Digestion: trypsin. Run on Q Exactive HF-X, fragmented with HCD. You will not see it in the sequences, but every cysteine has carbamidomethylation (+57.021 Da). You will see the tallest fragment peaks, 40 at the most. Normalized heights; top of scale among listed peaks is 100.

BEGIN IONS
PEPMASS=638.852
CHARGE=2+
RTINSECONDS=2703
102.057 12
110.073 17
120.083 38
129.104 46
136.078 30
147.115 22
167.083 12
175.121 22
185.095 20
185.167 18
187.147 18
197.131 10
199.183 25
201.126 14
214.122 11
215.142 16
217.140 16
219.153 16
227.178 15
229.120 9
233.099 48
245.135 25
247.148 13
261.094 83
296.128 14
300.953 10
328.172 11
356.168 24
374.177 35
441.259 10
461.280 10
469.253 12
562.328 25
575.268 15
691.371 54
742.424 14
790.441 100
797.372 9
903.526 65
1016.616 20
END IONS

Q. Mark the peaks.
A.
  147.115 y1+
  461.280 y5+
  562.328 y6+
  691.371 y7+
  790.441 y8+
  903.526 y9+
  1016.616 y10+
  261.094 b2+
  374.177 b3+
  129.104 y1-H2O+
  356.168 b3-H2O+
  469.253 b4-H2O+
  102.057 a1+
  233.099 a2+
  199.183 int. II-CO
  201.126 int. VE-CO
  217.140 int. MI-CO
  227.178 int. II
  229.120 int. VE
  245.135 int. MI

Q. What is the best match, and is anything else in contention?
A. EMIIVETSGAVK, probability 99%

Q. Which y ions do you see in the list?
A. y1, y5, y6, y7, y8, y9 and y10.

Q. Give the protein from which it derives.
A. Cell wall-active antibiotics response protein LiaF (liaF, A0AAW9JUN5, Carnobacterium maltaromaticum), residues 111 to 122.

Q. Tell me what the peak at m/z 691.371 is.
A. The peak at m/z 691.371 is the ion y7+, which here means the last 7 residues (ETSGAVK), charge 1+.